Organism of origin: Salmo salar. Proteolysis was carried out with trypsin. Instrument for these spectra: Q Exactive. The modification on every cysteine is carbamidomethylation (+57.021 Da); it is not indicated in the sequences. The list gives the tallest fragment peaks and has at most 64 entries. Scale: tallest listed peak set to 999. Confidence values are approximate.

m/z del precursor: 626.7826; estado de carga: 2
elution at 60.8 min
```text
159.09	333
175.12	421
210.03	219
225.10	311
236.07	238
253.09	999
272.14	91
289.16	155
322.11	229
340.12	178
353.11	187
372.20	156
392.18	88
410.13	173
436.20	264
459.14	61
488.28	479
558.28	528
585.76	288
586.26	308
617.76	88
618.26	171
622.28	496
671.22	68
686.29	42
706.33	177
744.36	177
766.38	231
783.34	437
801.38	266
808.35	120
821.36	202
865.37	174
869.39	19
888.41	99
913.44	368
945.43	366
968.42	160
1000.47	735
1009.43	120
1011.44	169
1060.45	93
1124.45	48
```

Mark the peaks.
m/z 175.12: y1
m/z 488.28: y4
m/z 766.38: y6
m/z 913.44: y7
m/z 1000.47: y8
m/z 253.09: b2
m/z 340.12: b3
m/z 322.11: b3-H2O
m/z 225.10: a2

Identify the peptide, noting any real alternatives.
DHSFYDLAER [near certain]